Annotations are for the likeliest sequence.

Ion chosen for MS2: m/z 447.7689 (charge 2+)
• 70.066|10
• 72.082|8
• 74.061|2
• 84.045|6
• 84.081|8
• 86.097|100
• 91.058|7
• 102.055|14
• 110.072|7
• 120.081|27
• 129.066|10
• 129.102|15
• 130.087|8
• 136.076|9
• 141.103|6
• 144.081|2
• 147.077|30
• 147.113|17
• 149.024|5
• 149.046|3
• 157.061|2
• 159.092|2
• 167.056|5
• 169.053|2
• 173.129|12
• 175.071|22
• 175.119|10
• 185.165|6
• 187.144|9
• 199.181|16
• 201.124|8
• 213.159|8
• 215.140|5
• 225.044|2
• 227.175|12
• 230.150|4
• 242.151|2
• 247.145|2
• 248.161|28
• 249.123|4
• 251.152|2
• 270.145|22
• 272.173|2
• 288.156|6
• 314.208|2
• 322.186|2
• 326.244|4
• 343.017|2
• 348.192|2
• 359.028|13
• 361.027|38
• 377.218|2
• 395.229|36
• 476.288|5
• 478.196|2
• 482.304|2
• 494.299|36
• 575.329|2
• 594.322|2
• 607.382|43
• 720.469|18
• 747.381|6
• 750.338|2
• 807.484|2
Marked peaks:
- Imm-V, 72.082
- Imm-T, 74.061
- Imm-K-17, 84.081
- Imm-L/I, 86.097
- Imm-F, 120.081
- y1-18, 129.102
- y1-17, 130.087
- a2, 147.077
- y1, 147.113
- b2-18, 157.061
- SL-28 internal, 173.129
- b2, 175.071
- LV-28 internal, 185.165
- LL-28 internal, 199.181
- SL internal, 201.124
- LV internal, 213.159
- LL internal, 227.175
- y2-18, 230.150
- VF internal, 247.145
- y2, 248.161
- FT internal, 249.123
- b3-18, 270.145
- b3, 288.156
- SLL internal, 314.208
- LLV internal, 326.244
- VFT internal, 348.192
- y3-18, 377.218
- y3, 395.229
- y4-18, 476.288
- b5-18, 482.304
- y4, 494.299
- y5, 607.382
- y6, 720.469
Peptide call: SSLLVFTK (high, 99%)
Theoretical neutral mass: 893.5222 Da | Precursor error: +1.1 ppm | Cleavages seen: 6 of 7 | Protein: Plasma membrane channel protein (SMACR_00943, A0A8S8ZTD7) | Residues: 69-76 | Organism: Sordaria macrospora | Stretches of unproven order: none

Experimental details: Sample organism: Sordaria macrospora. The sample: material: mycelium; medium: biomalt maize medium (BMM), liquid; time: 3 days growth; extract: anti-TagRFP-T pulldown, in-gel tryptic digest. Digested with trypsin. The data come from Q Exactive HF. Where isotope peaks gave a fragment's charge, it was converted to its singly charged m/z.